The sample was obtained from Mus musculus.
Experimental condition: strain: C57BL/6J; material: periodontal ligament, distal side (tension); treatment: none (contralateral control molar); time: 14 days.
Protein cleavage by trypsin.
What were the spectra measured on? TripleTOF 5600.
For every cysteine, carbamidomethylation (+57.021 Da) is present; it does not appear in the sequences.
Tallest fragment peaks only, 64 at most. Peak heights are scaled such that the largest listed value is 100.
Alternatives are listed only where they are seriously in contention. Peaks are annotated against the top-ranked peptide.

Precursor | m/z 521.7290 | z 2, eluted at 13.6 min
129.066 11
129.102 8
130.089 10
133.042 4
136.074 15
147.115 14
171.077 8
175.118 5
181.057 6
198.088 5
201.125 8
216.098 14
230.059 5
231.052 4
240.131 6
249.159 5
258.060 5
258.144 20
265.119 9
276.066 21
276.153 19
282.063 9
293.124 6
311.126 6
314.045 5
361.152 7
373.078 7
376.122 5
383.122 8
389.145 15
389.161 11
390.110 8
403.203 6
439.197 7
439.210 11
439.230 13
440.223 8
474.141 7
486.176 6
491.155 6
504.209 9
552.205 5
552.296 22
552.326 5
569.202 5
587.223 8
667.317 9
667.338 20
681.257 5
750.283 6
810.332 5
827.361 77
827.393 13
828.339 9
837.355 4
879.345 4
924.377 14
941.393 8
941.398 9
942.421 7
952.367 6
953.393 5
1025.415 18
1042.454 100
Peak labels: y1 +K = 147.12, y2 +E = 276.15, y3 +Y = 439.21, y4 +L = 552.30, y5 +D = 667.34, y6 +C = 827.36, y7 +N = 941.40, b2 +TN = 216.10, b3 +C = 376.12, b4 +D = 491.16, y1-H2O = 129.10, y2-H2O = 258.14, y6-NH3 = 810.33, y7-NH3 = 924.38, b2-H2O = 198.09, b5-NH3 = 587.22, b6-NH3 = 750.28, p = 1042.45, internal-CDL = 389.15, internal-NCD = 390.11, C(cam) immonium = 133.04, Y immonium = 136.07
Candidate: TNCDLYEK
ID confidence: confident
Modified residues: only the fixed ones
Monoisotopic mass: 1041.4437 Da
Precursor mass error: -0.3 ppm
Protein: Albumin (Alb, P07724)
Observed mass: 1041.443 Da
Residues the ladder does not order: none